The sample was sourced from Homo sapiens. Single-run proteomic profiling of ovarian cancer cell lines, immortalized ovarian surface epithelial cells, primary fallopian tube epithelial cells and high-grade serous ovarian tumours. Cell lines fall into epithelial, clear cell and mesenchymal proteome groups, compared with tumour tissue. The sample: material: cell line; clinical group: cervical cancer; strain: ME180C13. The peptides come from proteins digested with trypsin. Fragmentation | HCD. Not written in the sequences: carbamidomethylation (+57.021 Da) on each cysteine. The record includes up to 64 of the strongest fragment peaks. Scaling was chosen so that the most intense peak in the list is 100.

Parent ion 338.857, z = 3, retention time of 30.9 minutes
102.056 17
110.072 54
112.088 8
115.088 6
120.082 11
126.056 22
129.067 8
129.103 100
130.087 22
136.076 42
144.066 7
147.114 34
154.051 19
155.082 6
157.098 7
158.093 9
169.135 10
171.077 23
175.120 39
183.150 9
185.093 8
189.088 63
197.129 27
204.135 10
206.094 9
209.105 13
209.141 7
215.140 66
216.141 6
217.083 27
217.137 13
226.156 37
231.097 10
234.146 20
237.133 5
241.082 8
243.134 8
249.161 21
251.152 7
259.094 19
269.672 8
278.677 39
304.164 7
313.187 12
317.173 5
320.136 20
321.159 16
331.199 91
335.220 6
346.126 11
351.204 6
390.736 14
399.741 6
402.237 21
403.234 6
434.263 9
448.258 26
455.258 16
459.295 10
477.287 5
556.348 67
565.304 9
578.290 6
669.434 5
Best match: SEEIPKPSK
Confidence: 0.99
Other candidates: none
Formula: C44H75N11O16
Backbone bonds with an ion: 7 of 8
Species: Homo sapiens
Observed mass: 1013.549 Da
Matched peaks:
147.114 y1
234.146 y2
331.199 y3
459.295 y4
556.348 y5
278.677 y5²⁺
669.434 y6
335.220 y6²⁺
399.741 y7²⁺
217.083 b2
346.126 b3
129.103 y1-H2O
130.087 y1-NH3
313.187 y3-H2O
157.098 y3-H2O²⁺
269.672 y5-H2O²⁺
390.736 y7-H2O²⁺
455.258 y8-H2O²⁺
189.088 a2
102.056 immonium E